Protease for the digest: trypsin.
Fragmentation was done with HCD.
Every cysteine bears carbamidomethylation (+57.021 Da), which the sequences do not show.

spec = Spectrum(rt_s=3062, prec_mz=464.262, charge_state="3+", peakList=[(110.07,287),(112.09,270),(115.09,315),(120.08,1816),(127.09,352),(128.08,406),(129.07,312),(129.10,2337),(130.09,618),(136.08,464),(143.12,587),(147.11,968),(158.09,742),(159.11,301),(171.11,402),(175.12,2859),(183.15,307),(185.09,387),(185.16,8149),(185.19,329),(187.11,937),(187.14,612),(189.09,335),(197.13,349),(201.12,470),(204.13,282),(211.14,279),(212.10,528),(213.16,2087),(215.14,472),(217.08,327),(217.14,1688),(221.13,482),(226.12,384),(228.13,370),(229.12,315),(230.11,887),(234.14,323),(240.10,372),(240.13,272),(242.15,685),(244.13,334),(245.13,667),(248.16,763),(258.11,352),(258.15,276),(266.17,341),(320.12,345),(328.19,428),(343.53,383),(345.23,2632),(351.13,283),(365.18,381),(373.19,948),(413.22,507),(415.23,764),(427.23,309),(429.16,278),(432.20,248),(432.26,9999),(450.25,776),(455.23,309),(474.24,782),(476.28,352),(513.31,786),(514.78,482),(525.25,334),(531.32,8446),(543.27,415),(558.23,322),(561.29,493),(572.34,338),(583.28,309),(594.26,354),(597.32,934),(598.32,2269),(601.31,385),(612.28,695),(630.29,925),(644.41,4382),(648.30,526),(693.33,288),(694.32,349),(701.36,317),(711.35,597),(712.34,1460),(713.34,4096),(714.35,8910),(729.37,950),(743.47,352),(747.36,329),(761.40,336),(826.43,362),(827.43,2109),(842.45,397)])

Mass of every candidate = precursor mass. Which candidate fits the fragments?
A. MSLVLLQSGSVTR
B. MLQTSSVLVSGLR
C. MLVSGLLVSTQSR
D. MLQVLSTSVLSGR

MLQTSSVLVSGLR, labeled B. Ion types: b and y; matched: 1 for A, 12 for B, 2 for C and 6 for D.

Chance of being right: 99%
Ion assignments:
| m/z | ion |
|---|---|
| 432.26 | y4 |
| 531.32 | y5 |
| 644.41 | y6 |
| 175.12 | y1 |
| 345.23 | y3 |
| 217.14 | a2 |
| 729.37 | b7-H2O |
| 373.19 | b3 |
| 630.29 | b6-H2O |
| 513.31 | y5-H2O |
| 474.24 | b4 |
| 415.23 | y4-NH3 |
| 158.09 | y1-NH3 |
| 245.13 | b2 |
| 648.30 | b6 |
| 543.27 | b5-H2O |
| 842.45 | b8-H2O |
| 743.47 | y7 |
| 266.17 | y5++ |
| 747.36 | b7 |
| 258.15 | internal SGL |
| 240.13 | internal SGL-H2O |
| 112.09 | immonium R-NH3 |